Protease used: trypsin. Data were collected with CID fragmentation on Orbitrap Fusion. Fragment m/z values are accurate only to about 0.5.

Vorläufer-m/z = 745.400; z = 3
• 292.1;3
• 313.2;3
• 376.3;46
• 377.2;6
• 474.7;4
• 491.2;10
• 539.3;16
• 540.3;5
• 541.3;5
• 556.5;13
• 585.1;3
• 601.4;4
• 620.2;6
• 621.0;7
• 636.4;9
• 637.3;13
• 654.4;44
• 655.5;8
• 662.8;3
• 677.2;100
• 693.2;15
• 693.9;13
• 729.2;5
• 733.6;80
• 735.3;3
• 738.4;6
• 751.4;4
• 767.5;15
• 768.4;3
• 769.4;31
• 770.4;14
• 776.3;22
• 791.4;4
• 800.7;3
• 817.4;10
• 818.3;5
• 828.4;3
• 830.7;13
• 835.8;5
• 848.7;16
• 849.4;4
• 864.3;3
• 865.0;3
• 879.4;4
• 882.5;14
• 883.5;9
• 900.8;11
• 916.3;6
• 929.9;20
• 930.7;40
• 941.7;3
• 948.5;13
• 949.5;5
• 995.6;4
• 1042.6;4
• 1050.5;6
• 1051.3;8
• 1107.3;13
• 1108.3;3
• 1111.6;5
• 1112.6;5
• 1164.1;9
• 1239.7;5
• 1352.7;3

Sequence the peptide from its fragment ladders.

Taking the precursor at m/z 745.400 with its charge of 3+, we get a neutral mass of 2233.178 Da.

Beginning at water plus a proton (19.018), read the y ions from the C-terminus:
y1 376.3: +357.3 = K(+229.16)
y2 539.3: +163.0 = Y
y4 769.4: +230.1 = a gap that fits D + D, or E + T, or M + V (order open)
y5 882.5: +113.1 = L/I
y6 995.6: +113.1 = L/I
From: last y ion; to: whole peptide (MH+); difference: 1238.6 = residues not identified by this step

Here is the b series, read from the N-terminus and starting from a proton (1.007):
b? 817.4: +816.4 = residues not identified by this step
b? 948.5: +131.1 = M
b? 1111.6: +163.1 = Y
b? 1239.7: +128.1 = Q
b? 1352.7: +113.0 = L/I

Result: <816.4>MYQLL<230.1>YK(+229.16), incomplete where a mass is shown. Leu and Ile weigh the same, so both are written L.

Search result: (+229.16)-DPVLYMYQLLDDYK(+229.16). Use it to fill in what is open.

816.4 Da is (+229.16)-DPVLY, whose residues add up to 816.458.
230.1 Da is DD, whose residues add up to 230.054.
Total: 2233.175 Da calculated, 2233.178 Da from the precursor.

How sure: 99%
Peak labels:
mz,ion
677.2,b9(2+)
733.6,b10(2+)
376.3,y1
654.4,y3 or b4
769.4,y4
929.9,b13(2+)
539.3,y2
848.7,b12(2+)
882.5,y5
770.4,y4+i
556.5,b7(2+)
948.5,b6
637.3,y3-17
817.4,b5
883.5,y5+i
636.4,b4-18 or y3-18
620.2,b8(2+)
377.2,y1+i
818.3,b5+i
949.5,b6+i
540.3,y2+i
1239.7,b8
1111.6,b7
751.4,y4-18
995.6,y6
1352.7,b9